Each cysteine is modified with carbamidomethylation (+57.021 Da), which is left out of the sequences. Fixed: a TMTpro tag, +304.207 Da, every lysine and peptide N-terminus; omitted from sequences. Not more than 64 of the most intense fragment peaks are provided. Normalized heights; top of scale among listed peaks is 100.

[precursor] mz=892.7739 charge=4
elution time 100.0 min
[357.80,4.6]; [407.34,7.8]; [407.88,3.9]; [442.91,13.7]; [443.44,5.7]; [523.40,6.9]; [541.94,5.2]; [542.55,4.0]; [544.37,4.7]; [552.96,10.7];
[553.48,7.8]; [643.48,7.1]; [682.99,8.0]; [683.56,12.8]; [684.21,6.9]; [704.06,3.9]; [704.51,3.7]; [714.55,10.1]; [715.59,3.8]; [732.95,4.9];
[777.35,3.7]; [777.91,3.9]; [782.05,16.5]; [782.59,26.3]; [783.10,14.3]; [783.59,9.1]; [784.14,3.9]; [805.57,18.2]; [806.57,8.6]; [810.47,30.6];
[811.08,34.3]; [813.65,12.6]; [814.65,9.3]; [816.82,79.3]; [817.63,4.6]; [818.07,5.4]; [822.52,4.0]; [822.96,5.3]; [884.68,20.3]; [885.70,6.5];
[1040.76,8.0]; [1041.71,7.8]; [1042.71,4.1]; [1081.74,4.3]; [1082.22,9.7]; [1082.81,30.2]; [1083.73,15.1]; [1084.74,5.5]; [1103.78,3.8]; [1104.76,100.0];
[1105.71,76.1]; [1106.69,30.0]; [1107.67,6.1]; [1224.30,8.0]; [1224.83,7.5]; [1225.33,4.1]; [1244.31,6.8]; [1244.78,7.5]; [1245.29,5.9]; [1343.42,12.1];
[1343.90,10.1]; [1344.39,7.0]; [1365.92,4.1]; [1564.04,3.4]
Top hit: APAVAVAPTPVQPPIIVAPVATVPAMPQEK [0.90]
Mods: only the fixed ones; Cleavages seen: 9 of 29; Organism: Homo sapiens; Observed mass: 3567.066 Da; Order not fixed by the main ion series: A1-A3, P8-T9, P10-Q12, P13-V23, P24-M26, P27-K30
Annotated peaks: 442.91 b7++, 544.37 b3, 552.96 y7++, 643.48 b4, 714.55 b5, 715.59 b5 13C, 805.57 y4, 806.57 y4 13C, 813.65 b6, 884.68 b7, 885.70 b7 13C, 1081.74 y18++, 1082.81 b9, 1083.73 b9 13C, 1104.76 y7, 1105.71 y7 13C

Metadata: This sample is of Homo sapiens origin. Sample details: material: cultured cells; extract: OOPS interface (RNA-bound proteins); mixed conditions: mesothelioma patient-derived cell lines 7T, 8T, 13T and healthy primary control cells. enzyme=trypsin. Fragmentation was carried out by CID, with Orbitrap Fusion Lumos as the instrument. Fragment m/z values are accurate only to about 0.5.